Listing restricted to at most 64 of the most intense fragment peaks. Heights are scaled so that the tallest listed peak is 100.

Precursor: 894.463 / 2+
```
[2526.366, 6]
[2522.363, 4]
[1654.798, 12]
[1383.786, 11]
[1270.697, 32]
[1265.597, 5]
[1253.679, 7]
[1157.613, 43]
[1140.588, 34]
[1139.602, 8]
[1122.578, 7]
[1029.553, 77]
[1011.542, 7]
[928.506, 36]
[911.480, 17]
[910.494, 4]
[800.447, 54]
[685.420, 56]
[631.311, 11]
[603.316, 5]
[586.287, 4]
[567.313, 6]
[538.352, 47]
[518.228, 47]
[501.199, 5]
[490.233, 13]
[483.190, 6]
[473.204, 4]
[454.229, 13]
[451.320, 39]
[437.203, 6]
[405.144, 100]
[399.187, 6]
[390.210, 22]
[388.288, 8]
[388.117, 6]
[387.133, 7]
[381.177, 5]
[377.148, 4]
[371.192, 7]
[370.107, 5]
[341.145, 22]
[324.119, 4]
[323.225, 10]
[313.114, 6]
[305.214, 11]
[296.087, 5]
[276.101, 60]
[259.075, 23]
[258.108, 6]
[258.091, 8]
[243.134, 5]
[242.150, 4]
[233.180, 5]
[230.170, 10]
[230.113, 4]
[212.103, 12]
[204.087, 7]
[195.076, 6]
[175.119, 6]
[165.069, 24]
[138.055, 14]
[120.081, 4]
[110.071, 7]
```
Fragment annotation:
451.320 → y1 +K[TMTpro]
538.352 → y2 +S
685.420 → y3 +F
800.447 → y4 +D
928.506 → y5 +Q
1029.553 → y6 +T
1157.613 → y7 +Q
1270.697 → y8 +L
1383.786 → y9 +L
276.101 → b2 +M[Oxidation]Q
405.144 → b3 +E
518.228 → b4 +L
631.311 → b5 +L
910.494 → y5-H2O
911.480 → y5-NH3
1011.542 → y6-H2O
1139.602 → y7-H2O
1140.588 → y7-NH3
1253.679 → y8-NH3
212.103 → b2-CH4SO
258.091 → b2-H2O
259.075 → b2-NH3
341.145 → b3-CH4SO
387.133 → b3-H2O
388.117 → b3-NH3
454.229 → b4-CH4SO
501.199 → b4-NH3
567.313 → b5-CH4SO
377.148 → a3
490.233 → a4
603.316 → a5
230.113 → int(QT)
242.150 → int(LQ)
243.134 → int(EL)
258.108 → int(QE)
371.192 → int(QEL)
120.081 → imm. F
305.214 → intact tag
Proposed sequence: M[Oxidation]QELLQTQDFSK[TMTpro]
Posterior probability: 99%
Not ruled out: none found
Mods: oxidation on M1 and a TMTpro tag on K12
Share of listed intensity explained: 81%
From protein: EH domain-containing protein 1 (Ehd1, Q641Z6)
Order not shown by the fragments: M1-Q2

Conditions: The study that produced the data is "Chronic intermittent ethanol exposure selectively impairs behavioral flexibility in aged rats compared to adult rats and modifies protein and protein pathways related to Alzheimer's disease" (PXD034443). Sample species: Rattus norvegicus. Sample details: material: hippocampus; time: young adult (8 weeks old at start); tmt mix: ethanol gavage and water gavage rats; fraction: 14. The proteins underwent trypsin digestion. Spectra from Q Exactive HF.